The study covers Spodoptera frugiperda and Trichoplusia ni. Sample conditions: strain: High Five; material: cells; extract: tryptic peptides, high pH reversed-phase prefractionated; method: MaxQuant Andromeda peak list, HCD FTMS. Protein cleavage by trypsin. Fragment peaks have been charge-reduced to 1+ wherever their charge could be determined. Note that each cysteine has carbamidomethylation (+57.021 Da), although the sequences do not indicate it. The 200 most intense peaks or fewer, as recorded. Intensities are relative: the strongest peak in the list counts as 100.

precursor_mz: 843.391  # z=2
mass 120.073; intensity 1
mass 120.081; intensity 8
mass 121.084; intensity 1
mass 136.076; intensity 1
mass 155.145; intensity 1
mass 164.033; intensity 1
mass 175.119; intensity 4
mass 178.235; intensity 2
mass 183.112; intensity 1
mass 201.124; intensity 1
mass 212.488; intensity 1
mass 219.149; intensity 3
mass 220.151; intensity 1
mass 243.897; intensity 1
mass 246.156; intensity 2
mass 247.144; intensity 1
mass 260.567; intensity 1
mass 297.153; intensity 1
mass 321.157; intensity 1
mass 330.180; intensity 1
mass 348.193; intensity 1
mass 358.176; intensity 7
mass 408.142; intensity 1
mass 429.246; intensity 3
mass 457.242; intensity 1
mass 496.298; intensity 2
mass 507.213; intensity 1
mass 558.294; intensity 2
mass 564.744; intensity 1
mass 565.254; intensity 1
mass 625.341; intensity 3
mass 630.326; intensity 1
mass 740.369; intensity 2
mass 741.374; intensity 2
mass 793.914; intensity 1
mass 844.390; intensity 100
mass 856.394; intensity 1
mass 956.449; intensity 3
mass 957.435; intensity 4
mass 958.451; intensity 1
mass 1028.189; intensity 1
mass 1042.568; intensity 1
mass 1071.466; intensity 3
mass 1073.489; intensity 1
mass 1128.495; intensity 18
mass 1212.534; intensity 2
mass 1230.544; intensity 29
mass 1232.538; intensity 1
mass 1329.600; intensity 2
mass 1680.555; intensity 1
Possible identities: {"(-17.03)-QVFVTGDTDDEHLAR": "99%"}
PTMs: cyclisation to pyroglutamate on the N-terminus | Monoisotopic mass: 1684.7693 Da | Matched intensity: 30% | Cleavages seen: 10 of 14 | Protein match: glutamate synthase (NADH) (LOC113502498, A0A7E5WIC2) | Protein's organism: Trichoplusia ni
Peak assignments:
imm(F)	120.08
imm(F) isotope	121.08
y1	175.12
a2	183.11
int(VT)	201.12
int(VF-CO)	219.15
int(VF-CO) isotope	220.15
y2	246.16
int(VF)	247.14
a3	330.18
int(FVT)	348.19
b3	358.18
a4	429.25
b4	457.24
y4	496.30
b5	558.29
y10 2+	564.74
y5	625.34
y6	740.37
y8	956.45
y9	1071.47
y10	1128.50